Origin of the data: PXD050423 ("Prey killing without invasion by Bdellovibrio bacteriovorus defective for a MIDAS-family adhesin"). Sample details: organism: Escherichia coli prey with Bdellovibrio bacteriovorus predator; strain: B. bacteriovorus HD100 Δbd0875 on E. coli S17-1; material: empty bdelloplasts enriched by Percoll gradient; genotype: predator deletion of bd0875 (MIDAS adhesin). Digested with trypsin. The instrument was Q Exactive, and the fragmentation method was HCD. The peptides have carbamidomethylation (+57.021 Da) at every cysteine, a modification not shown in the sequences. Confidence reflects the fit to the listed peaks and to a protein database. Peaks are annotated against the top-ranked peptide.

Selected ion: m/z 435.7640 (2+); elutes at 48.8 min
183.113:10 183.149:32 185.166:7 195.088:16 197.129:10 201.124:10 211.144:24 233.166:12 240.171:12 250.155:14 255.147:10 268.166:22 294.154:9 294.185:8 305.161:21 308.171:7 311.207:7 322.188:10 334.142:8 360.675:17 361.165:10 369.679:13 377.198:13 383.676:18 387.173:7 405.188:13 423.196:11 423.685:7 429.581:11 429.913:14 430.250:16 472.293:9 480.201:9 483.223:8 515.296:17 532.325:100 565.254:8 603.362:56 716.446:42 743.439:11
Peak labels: 183.149 int(PL-CO), 211.144 int(PL), 240.171 a3, 250.155 b3-H2O, 268.166 b3, 305.161 y2-NH3, 322.188 y2, 515.296 y4-NH3, 532.325 y4, 603.362 y5, 716.446 y6
First choice: GPLAPLFR (secure, 98%)
Mods: none
Molecular formula: C42H67N11O9
Error: +1.3 ppm
Intensity explained: 53%
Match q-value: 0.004
Observed mass: 869.513 Da
Cleavage: one end was not made by the enzyme
Order taken from the database: G1-P2, P5-L6, F7-R8